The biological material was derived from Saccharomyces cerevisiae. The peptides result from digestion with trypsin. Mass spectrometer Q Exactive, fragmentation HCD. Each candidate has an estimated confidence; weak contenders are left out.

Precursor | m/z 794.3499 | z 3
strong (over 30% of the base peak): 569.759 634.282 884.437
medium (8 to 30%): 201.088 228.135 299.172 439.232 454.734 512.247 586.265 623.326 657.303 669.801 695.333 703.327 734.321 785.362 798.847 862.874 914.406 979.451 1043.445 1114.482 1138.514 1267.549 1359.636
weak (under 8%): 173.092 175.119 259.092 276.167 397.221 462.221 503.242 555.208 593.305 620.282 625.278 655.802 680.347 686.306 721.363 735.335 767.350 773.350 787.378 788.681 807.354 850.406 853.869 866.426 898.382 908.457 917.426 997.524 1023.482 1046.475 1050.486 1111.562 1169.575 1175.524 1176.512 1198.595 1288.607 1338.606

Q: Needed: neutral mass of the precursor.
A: Using (m/z − 1.00728) × 3, the mass is 2380.028 Da.

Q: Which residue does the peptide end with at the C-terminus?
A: It is arginine (R).

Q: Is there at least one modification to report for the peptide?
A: Yes - oxidation on M17.

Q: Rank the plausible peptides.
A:
1. HRESLGLDDDEAEEQAM[Oxidation]YTR, 99%

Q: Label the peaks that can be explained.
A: 175.119 y1; 259.092 int(EE); 276.167 y2; 397.221 b7^2; 439.232 y3; 454.734 b8^2; 503.242 b9-H2O^2; 512.247 b9^2; 569.759 b10^2; 586.265 y4; 593.305 y5-CH4SO; 623.326 b5; 625.278 b11-H2O^2; 634.282 b11^2; 657.303 y5; 669.801 b12^2; 680.347 b6; 721.363 y6-CH4SO; 734.321 b13^2; 767.350 y6-H2O; 785.362 y6; 788.681 prec-NH3^3; 798.847 b14^2; 850.406 y7-CH4SO; 853.869 b15-H2O^2; 862.874 b15^2; 898.382 b16^2; 908.457 b8; 914.406 y7; 979.451 y8-CH4SO; 1023.482 b9; 1043.445 y8; 1050.486 y9-CH4SO; 1114.482 y9; 1138.514 b10; 1267.549 b11; 1338.606 b12
Probably mixed in: AESTSNIPPLDGEEK, 2+, precursor 793.88. Ions: 201.088 b2; 462.221 y4; 703.327 b7; 787.378 y7; 884.437 y8; 997.524 y9; 1111.562 y10; 1198.595 y11